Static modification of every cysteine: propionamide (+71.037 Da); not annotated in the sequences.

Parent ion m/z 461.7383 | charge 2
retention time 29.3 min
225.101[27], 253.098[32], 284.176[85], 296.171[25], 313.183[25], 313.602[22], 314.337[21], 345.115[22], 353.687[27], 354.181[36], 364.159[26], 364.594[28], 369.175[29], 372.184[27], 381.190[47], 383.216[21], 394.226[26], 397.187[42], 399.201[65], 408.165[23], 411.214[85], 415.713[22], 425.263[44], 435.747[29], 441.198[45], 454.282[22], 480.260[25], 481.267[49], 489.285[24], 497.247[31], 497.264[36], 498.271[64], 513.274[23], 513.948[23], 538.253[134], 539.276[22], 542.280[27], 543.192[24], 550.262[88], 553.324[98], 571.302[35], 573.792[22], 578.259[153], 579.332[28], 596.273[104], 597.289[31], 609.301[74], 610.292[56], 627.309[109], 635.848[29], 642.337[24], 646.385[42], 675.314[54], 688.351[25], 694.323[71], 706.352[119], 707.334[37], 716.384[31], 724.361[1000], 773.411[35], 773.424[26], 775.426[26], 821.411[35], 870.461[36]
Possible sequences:
* TPPEVDHK | 99%
Elemental formula: C40H63N11O14; Error: +7.0 ppm; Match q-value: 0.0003; Source protein: Septin-4 (SEPTIN4, O43236); Protein's organism: Homo sapiens; Observed mass: 921.462 Da
Interpreted peaks: 724.361: y6, 578.259: internal PEVDH, 538.253: internal PPEVD, 706.352: y6-H2O, 627.309: y5, 411.214: y7²⁺, 284.176: y2, 609.301: y5-H2O, 399.201: y3, 498.271: y4, 610.292: y5-NH3, 675.314: internal PPEVDH, 381.190: y3-H2O, 441.198: internal PEVD, 707.334: y6-NH3, 821.411: y7, 353.687: y6-H2O²⁺, 480.260: y4-H2O

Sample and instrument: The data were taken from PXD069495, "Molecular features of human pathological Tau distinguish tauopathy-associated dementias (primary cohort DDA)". Organism of origin: Homo sapiens. The sample: material: cerebral cortex; clinical group: Alzheimer disease; extract: sarkosyl-insoluble fraction. Protease for the digest: trypsin. Spectra were acquired on timsTOF Pro.